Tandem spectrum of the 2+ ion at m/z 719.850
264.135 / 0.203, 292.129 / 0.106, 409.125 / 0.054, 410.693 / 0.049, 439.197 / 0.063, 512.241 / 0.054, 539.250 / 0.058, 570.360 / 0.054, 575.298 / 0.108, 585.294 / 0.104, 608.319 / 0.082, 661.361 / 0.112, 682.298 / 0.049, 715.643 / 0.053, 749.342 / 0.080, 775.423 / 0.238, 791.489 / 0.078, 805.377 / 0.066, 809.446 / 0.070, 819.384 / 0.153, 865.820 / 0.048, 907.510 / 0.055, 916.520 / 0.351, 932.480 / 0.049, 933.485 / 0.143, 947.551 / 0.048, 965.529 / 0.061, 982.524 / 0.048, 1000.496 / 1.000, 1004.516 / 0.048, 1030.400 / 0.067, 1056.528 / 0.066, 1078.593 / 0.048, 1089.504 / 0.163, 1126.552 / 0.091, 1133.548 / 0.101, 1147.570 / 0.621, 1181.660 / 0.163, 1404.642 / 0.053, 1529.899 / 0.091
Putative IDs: unidentified
Observed mass: 1437.685 Da

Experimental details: The sample was obtained from Homo sapiens. Proteins were digested with trypsin. MS instrument: maXis.